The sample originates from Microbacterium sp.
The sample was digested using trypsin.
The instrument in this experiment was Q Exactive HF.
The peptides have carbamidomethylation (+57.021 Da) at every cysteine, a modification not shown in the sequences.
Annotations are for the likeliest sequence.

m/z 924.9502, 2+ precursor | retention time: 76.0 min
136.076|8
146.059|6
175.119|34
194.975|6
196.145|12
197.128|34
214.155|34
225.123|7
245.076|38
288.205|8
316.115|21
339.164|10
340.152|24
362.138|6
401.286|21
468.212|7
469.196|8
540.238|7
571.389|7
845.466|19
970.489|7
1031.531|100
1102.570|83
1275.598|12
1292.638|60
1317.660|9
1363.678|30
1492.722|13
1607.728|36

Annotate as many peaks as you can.
175.119 y1 +R
288.205 y2 +L
401.286 y3 +L
571.389 y5 +GL
845.466 y7 +NC
1031.531 y9 +GE
1102.570 y10 +A
1292.638 y11 +W[Trp->Kynurenin]
1363.678 y12 +A
1492.722 y13 +E
225.123 b2-NH3
339.164 b3-H2O
340.152 b3-NH3
468.212 b4-H2O
469.196 b4-NH3
214.155 a2
245.076 int(DE)
316.115 int(DEA)

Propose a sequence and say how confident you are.
QLDEAW[Trp->Kynurenin]AGENCGLLLR (90%)

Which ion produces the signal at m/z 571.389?
m/z 571.389 is due to y5, that is, the last 5 residues (GLLLR), charge 1+.